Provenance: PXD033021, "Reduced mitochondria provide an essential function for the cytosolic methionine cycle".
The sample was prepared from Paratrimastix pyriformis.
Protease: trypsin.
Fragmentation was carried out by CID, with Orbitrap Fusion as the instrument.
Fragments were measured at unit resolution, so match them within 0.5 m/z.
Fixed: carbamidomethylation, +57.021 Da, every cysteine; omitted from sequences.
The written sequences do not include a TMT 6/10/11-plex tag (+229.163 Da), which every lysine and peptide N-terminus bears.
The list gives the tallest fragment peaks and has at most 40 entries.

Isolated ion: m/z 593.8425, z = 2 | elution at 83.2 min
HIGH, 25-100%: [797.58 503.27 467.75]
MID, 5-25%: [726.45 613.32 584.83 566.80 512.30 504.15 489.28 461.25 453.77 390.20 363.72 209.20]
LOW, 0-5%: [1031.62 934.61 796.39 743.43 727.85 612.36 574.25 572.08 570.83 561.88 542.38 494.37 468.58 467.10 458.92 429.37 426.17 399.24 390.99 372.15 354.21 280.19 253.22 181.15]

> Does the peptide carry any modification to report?
Negative.

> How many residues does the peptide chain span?
It has 9 residues.

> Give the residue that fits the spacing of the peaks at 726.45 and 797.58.
Between the peaks lies a gap of 71.13, matching alanine (A), for which the residue mass is 71.04.

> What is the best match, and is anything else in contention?
AQLALAHAY
Confidence in the match: very high
Other candidates: n/a

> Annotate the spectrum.
y3 = 390.20, y4 = 461.25, b7++ = 467.75, b8++ = 503.27, b3 = 542.38, y5 = 574.25, parent-H2O++ = 584.83, b4 = 613.32, b5 = 726.45, b6 = 797.58, b7 = 934.61

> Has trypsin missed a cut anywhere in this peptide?
No.

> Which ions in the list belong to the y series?
y3, y4 and y5.

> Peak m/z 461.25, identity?
m/z 461.25 is labelled y4, which refers to the last 4 residues (AHAY), charge 1+.

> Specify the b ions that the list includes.
b3, b4, b5, b6, b7 and b8.